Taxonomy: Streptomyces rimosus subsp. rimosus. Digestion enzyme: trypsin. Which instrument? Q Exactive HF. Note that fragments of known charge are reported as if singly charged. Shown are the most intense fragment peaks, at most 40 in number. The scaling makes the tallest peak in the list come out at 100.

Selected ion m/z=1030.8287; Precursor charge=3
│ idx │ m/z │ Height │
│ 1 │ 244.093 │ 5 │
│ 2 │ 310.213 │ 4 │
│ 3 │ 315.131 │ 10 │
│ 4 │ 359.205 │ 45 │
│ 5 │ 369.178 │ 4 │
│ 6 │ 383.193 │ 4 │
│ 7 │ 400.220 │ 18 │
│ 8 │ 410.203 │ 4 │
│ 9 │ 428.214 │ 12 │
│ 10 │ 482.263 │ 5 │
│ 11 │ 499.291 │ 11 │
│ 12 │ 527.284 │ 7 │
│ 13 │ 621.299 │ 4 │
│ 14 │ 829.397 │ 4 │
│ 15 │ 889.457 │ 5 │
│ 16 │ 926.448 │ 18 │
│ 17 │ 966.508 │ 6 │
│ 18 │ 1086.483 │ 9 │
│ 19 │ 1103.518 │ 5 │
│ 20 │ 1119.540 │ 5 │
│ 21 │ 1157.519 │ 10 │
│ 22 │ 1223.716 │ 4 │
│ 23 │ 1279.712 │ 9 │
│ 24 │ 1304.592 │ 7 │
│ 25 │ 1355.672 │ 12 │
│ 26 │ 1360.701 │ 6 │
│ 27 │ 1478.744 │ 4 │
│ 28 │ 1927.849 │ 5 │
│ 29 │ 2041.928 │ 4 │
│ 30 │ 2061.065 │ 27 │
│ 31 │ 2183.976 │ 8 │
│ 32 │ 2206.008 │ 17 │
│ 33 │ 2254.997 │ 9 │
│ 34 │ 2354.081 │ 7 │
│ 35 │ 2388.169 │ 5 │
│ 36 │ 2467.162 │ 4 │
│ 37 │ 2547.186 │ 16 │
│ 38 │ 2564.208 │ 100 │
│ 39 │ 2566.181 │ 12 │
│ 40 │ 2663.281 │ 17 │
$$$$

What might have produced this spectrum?
AGEGIVPLVAAANHDEELFAC(cam)PHAFDPSR [0.99]

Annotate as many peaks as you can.
mz,ion
244.093,internal GEG
310.213,internal IVP
315.131,b4
359.205,y3
400.220,a5
410.203,b5-18
428.214,b5
499.291,a6
527.284,b6
621.299,y5
829.397,y7
926.448,y8
1086.483,y9
1157.519,y10
1304.592,y11
1927.849,y16
2183.976,y19
2254.997,y20
2354.081,y21
2467.162,y22
2547.186,y23-17
2564.208,y23
2663.281,y24

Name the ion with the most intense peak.
mz=2564.208; ion=y23; description=the last 23 residues (PLVAAANHDEELFACPHAFDPSR), charge 1+